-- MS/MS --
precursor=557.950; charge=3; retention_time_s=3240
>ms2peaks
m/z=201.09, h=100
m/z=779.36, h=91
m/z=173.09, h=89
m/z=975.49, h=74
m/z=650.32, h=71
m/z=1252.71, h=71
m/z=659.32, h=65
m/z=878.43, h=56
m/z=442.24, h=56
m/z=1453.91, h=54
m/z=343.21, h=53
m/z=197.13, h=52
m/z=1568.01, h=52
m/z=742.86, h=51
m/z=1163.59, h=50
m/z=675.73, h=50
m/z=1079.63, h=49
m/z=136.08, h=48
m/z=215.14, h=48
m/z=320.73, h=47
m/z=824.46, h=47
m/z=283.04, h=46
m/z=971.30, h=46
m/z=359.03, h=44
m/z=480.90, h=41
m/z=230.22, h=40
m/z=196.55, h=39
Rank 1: AEIASQPPVEGSYAPR
P(correct): 0.90
Other contenders: n/a
Modified residues: none; Elemental formula: C73H114N20O25; Monoisotopic mass: 1670.8264 Da; Matched intensity: 38%; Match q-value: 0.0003; Protein match: Staphylococcal nuclease domain-containing protein (SND1, A0A671Z3A8); Location: 717-732; Organism: Sparus aurata; Order not shown by the fragments: A1-E2, I3-P7, G11-Y13, A14-R16
Fragment assignments:
m/z 201.09: b2
m/z 779.36: y7
m/z 173.09: a2
m/z 975.49: y9
m/z 650.32: y6
m/z 878.43: y8
m/z 343.21: y3
m/z 136.08: imm(Y)

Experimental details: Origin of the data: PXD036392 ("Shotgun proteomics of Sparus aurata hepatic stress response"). The sample derives from Sparus aurata. Peptides were generated by digestion with trypsin. The mass spectrometer was Q Exactive.